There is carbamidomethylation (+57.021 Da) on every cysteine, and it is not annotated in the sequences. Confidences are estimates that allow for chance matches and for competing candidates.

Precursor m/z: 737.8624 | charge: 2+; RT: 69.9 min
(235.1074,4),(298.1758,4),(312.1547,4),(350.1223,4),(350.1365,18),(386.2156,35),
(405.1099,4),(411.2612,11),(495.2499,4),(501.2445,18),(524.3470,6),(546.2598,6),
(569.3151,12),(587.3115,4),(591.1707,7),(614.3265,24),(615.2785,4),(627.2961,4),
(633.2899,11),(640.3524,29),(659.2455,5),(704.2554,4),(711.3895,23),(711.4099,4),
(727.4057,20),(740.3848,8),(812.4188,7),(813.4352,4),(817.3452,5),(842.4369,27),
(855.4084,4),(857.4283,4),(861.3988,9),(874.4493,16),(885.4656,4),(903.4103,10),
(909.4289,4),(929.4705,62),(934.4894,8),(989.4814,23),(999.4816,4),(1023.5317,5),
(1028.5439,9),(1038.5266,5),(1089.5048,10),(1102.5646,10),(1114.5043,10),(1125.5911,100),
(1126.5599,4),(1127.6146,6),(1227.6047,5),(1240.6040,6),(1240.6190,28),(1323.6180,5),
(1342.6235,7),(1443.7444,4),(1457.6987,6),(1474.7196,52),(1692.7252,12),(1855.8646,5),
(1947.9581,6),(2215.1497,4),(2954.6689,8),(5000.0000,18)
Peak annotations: 235.11 (b2), 312.15 (internal DPV), 350.14 (b3), 386.22 (y3), 501.24 (y4), 546.26 (b5), 614.33 (y5), 615.28 (b6-H2O), 633.29 (b6), 727.41 (y6), 842.44 (y7), 861.40 (b8), 929.47 (y8), 1028.54 (y9), 1089.50 (b10), 1125.59 (y10), 1240.62 (y11), 1474.72 (precursor)
Top hit: YADPVSDLLDPNR
Match confidence: confident
Runners-up: nothing close
Modified residues: none
Formula: C64H99N17O23
Calculated mass: 1473.7100 Da
Share of listed intensity explained: 56%
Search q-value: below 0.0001
Stretches of unproven order: Y1-A2, P11-R13

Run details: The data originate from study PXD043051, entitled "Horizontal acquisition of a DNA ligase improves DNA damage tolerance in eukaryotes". Taxon: Adineta vaga. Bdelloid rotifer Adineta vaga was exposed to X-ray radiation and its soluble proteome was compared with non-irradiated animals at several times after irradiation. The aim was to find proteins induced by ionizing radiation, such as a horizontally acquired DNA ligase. The sample: material: whole animal soluble protein extract. Digestion protease: trypsin. Which instrument? timsTOF Pro.